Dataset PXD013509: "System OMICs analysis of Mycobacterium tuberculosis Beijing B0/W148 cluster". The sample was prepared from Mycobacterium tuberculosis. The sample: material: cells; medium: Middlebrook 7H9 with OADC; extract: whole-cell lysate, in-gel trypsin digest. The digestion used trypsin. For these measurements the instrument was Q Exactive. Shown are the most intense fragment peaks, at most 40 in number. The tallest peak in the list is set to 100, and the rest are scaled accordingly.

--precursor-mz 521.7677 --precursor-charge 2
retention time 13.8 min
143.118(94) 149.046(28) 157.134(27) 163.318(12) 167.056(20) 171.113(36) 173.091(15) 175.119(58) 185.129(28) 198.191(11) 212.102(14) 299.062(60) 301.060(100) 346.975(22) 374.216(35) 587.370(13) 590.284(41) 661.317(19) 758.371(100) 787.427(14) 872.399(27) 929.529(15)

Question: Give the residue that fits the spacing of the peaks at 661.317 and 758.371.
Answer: The spacing of 97.054 matches proline (P), whose residue mass is 97.053.

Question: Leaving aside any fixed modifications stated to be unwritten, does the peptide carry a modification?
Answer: No, there is none to report.

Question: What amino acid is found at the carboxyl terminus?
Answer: Arginine, written R.

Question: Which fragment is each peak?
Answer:
m/z 175.119: y1 +R
m/z 374.216: y3 +AQ
m/z 590.284: y5 +TD
m/z 661.317: y6 +A
m/z 758.371: y7 +P
m/z 171.113: b2 +AV
m/z 143.118: a2
m/z 173.091: int(AT)
m/z 212.102: int(NP)

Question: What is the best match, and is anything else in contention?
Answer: AVNPATDAQR
ID confidence: 0.99